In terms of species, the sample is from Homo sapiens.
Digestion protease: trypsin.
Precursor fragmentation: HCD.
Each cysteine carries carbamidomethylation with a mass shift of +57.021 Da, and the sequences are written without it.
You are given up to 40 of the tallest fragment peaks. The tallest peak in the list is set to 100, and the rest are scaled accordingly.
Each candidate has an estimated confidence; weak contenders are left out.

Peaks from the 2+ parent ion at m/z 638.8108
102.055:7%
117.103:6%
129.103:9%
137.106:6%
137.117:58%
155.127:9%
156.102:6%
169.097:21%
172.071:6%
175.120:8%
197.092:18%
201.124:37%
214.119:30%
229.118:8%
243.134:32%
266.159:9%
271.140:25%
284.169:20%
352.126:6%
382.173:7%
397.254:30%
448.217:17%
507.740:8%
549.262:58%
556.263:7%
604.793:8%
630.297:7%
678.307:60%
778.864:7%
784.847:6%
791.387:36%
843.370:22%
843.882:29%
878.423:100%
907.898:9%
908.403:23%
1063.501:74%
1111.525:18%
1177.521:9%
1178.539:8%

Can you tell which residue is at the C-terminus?
The residue is arginine (R).

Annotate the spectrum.
175.120 → y_1 +R
448.217 → y_4 +GSE
549.262 → y_5 +T
678.307 → y_6 +E
791.387 → y_7 +L
878.423 → y_8 +S
1063.501 → y_10 +GQ
214.119 → b_2 +VN
271.140 → b_3 +G
197.092 → b_2-17
382.173 → b_4-17
630.297 → parent-17(2+)
172.071 → int. NG
201.124 → int. SL
243.134 → int. LE
102.055 → imm E

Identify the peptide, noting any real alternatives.
VNGQSLETGSER [high]

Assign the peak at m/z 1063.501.
m/z: 1063.501 | Ion: y_10 | Description: the last 10 residues (GQSLETGSER), charge 1+

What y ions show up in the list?
y1, y4, y5, y6, y7, y8 and y10.

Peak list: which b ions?
b2 and b3.

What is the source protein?
Dystonin (DST, Q03001), residues 2505 to 2516.